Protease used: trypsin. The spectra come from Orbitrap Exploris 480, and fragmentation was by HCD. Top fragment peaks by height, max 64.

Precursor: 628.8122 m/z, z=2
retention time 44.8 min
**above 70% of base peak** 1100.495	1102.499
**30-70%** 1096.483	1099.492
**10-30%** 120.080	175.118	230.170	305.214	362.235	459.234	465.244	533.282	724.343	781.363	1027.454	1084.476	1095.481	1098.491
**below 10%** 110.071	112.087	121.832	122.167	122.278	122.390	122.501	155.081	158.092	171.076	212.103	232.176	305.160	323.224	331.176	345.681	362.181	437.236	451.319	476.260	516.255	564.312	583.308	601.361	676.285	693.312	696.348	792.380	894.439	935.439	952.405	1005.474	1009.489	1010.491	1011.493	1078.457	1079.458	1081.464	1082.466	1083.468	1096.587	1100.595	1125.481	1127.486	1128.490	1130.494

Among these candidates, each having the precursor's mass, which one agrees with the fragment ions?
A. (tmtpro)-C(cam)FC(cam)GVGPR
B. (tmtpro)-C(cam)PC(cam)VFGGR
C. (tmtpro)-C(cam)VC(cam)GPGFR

C.

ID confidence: near certain, 99%
Labelled peaks: 112.087 (imm R-17), 120.080 (imm F), 158.092 (y1-17), 175.118 (y1), 212.103 (internal GPG), 305.160 (y2-17), 305.214 (whole tag), 362.181 (y3-17), 459.234 (y4-17), 465.244 (b1), 476.260 (y4), 516.255 (y5-17), 533.282 (y5), 564.312 (b2), 676.285 (y6-17), 693.312 (y6), 696.348 (a3), 724.343 (b3), 781.363 (b4), 792.380 (y7), 935.439 (b6)